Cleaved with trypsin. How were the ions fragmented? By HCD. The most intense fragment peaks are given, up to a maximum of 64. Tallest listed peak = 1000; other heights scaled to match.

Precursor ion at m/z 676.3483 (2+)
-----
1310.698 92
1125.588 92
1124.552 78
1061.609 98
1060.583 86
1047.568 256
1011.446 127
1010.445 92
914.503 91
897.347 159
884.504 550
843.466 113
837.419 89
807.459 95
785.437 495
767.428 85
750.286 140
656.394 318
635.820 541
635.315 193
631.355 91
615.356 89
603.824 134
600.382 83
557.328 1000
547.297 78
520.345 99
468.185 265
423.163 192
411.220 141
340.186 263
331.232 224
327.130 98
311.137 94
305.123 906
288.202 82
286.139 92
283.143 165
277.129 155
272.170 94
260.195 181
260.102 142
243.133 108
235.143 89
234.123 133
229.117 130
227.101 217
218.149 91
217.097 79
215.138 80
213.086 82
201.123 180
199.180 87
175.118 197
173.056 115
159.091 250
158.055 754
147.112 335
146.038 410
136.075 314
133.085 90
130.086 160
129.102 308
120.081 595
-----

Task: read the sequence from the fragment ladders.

The precursor appears at m/z 676.3483 with charge 2+; its neutral mass is 1350.682 Da.

y ions: C-terminus first, starting mass water plus a proton (19.018):
y1 147.112: +128.094 = K
y2 218.149: +71.037 = A
y3 331.232: +113.083 = L/I
y5 557.328: +226.096 = a gap, perhaps E + P
y6 656.394: +99.066 = V
y7 785.437: +129.043 = E
y8 884.504: +99.067 = V
y9 1047.568: +163.064 = Y
Delta (MH+ - last y): 304.12 = a stretch that the mass alone does not identify

Start at 1.007 (a proton) and follow the b series from the N-terminus:
b1 158.055: +157.048 = N with the terminal +43.01
b2 305.123: +147.068 = F
b3 468.185: +163.062 = Y

Result: [+43.0058]-NFYVEV{226.096}LAK, incomplete where a mass is shown. Read L as L or I.

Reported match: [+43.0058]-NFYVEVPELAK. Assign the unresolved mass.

226.096 = PE (calculated 226.095)
Peptide mass: 1350.682 Da (calculated).

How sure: confident
Assignments:
y(1): 147.112
y(2): 218.149
y(3): 331.232
y(5): 557.328
y(6): 656.394
y(7): 785.437
y(8): 884.504
y(9): 1047.568
b(1): 158.055
b(2): 305.123
b(3): 468.185
y(1)-H2O: 129.102
y(1)-NH3: 130.086
y(2)-NH3: 201.123
y(7)-H2O: 767.428
a(2): 277.129
int(EL-CO): 215.138
int(PE): 227.101
int(VE): 229.117
int(EL): 243.133
int(FY-CO): 283.143
int(FY): 311.137
int(PEL): 340.186
int(PELA): 411.220
imm F: 120.081
imm Y: 136.075